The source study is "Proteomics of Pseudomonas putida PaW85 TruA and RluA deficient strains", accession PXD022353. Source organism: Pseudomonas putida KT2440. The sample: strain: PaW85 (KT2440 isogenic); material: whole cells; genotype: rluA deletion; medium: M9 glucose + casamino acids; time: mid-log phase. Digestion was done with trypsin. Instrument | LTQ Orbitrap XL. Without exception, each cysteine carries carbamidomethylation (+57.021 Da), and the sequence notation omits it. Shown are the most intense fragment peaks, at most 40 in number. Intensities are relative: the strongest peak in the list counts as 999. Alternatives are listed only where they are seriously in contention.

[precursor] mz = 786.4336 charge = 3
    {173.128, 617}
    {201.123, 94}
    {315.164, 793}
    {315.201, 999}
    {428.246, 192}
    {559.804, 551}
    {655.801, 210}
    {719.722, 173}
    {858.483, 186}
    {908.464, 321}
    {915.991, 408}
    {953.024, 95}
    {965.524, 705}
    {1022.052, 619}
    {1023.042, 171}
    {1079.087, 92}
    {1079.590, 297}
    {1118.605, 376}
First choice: SLNIVDKVIQEPLGGAHRDPAK
How sure: fairly confident, 90%
Molecular formula: C103H173N31O32; Theoretical neutral mass: 2356.2863 Da; Mass error: -3.1 ppm; Bonds covered: 8 of 21; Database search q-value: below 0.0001; Protein's organism: Pseudomonas putida; Order not fixed by the main ion series: S1-L2, K7-E11, P12-L13, G14-D19, P20-K22
Peak labels: 315.201 y3; 315.164 b3; 965.524 y18++; 1022.052 b19++; 173.128 a2; 559.804 y11++; 915.991 y17++; 1118.605 y11; 908.464 y9; 428.246 b4; 858.483 y16++; 719.722 y20+++; 201.123 b2; 1079.087 y20++